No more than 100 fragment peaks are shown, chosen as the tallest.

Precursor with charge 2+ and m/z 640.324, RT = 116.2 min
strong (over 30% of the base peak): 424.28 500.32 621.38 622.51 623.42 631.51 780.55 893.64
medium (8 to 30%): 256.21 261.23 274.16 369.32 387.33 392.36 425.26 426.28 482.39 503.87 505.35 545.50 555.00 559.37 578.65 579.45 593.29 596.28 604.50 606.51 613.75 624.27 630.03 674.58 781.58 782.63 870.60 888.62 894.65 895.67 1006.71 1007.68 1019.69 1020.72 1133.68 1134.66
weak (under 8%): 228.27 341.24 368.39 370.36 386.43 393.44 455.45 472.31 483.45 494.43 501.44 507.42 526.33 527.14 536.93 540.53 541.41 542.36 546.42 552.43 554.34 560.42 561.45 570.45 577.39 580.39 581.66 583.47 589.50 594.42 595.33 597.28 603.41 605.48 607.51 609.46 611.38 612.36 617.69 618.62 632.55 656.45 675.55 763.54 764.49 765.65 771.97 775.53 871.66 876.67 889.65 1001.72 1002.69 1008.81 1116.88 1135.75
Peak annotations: y2 +NK (261.23), y3 +M (392.36), y4 +L (505.35), y5 +T (606.51), y6 +C(pam) (780.55), y7 +L (893.64), y8 +I (1006.71), y8²⁺ (503.87), b3 +DGT (274.16), b4 +I (387.33), b5 +L (500.32), b6 +C(pam) (674.58), b7 +T (775.53), b8 +L (888.62), b9 +M (1019.69), b10 +N (1133.68), y5-NH3 (589.50), y6-NH3 (763.54), y7-NH3 (876.67), b3-H2O (256.21), b4-H2O (369.32), b5-H2O (482.39), b6-H2O (656.45), b8-H2O (870.60), b9-H2O (1001.72), p-H2O²⁺ (631.51), y3 13C (393.44), b5-H2O 13C (483.45), b5 13C (501.44), y5 13C (607.51), b6 13C (675.55), y6 13C (781.58), b8-H2O 13C (871.66), b8 13C (889.65), y7 13C (894.65), b9-H2O 13C (1002.69), y8 13C (1007.68), b9 13C (1020.72), b10 13C (1134.66)
Best match: DGTILC(pam)TLMNK
P(correct): 90%
Modifications: propionamide on C6; Formula: C53H94N14O18S2; Bonds covered: 8 of 10; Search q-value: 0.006; Species: Homo sapiens; Observed mass: 1278.633 Da; Order not shown by the fragments: D1-T3

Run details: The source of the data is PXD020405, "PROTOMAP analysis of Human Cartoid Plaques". organism=Homo sapiens. The digestion used trypsin. The fragmentation method was CID. Fragment tolerance: 0.5 m/z.